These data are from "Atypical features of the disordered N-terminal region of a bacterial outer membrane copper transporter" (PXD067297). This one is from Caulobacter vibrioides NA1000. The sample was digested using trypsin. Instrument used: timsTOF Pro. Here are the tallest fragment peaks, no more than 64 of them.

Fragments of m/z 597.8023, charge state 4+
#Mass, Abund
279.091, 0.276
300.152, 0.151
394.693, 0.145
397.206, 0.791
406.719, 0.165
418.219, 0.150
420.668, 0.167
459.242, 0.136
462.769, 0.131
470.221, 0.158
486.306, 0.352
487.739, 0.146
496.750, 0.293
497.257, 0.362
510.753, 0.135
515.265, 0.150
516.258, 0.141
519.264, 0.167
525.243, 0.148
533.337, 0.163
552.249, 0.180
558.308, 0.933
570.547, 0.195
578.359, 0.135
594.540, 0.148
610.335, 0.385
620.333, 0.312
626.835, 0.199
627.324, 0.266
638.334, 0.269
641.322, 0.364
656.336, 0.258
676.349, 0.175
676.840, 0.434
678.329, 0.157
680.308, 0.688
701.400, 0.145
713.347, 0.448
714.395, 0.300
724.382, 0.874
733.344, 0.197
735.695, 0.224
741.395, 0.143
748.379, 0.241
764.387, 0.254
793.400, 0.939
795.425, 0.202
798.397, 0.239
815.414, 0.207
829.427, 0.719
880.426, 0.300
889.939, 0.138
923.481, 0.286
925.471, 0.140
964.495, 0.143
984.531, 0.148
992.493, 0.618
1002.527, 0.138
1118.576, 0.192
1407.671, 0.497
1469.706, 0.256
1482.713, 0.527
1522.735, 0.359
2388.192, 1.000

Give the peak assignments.
ion	m/z
b7++	397.206
y4	497.257
y10-NH3++	510.753
y10++	519.264
b5-H2O	525.243
y5	610.335
b6-H2O	638.334
b6	656.336
b13++	676.349
y14++	713.347
y6	724.382
y15-NH3++	733.344
y22+++	764.387
b7	793.400
y7	795.425
y16++	798.397
b18++	889.939
y9	923.481
y15	1482.713
b15	1522.735
parent	2388.192

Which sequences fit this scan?
PAC[Carbamidomethyl]TLLHLGPGYANGAANLHNAR
P(correct): 0.99

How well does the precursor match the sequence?
Expected m/z 597.8052; deviation -4.8 ppm.

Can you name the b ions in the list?
b6, b7, b13, b15 and b18.

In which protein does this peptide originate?
Acetolactate synthase (CCNA_00397, A0A0H3C5S6), residues 65 to 87.

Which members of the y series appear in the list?
y4, y5, y6, y7, y9, y10, y14, y15, y16 and y22.